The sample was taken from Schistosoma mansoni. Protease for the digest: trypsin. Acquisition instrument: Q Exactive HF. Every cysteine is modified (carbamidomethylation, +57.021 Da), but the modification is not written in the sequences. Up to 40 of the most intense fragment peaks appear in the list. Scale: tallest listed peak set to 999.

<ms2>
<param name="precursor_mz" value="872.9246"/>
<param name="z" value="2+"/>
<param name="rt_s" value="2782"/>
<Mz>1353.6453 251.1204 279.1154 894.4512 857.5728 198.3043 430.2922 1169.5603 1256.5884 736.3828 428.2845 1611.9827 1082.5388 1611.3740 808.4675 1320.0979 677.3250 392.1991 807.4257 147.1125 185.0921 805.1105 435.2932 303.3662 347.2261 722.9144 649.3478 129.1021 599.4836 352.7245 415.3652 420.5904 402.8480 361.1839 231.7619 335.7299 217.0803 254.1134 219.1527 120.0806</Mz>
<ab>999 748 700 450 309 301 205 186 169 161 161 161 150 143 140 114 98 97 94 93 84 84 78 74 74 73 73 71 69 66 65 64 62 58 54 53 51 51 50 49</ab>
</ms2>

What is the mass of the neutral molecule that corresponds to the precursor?
Neutral mass: 1743.835 Da; formula: (m/z − 1.00728) × 2.

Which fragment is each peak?
y1 147.11, y3 347.23, y7 649.35, y8 736.38, y9 807.43, y10 894.45, y12 1082.54, y13 1169.56, y14 1256.59, y15 1353.65, y15++ 677.33, b2 279.12, b3 392.20, y1-H2O 129.10, a2 251.12, internal PS 185.09, Imm-F 120.08

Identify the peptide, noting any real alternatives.
MFLPSSSTSASGSSALSK
Conf.: 99%
Also possible: none found

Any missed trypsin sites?
None.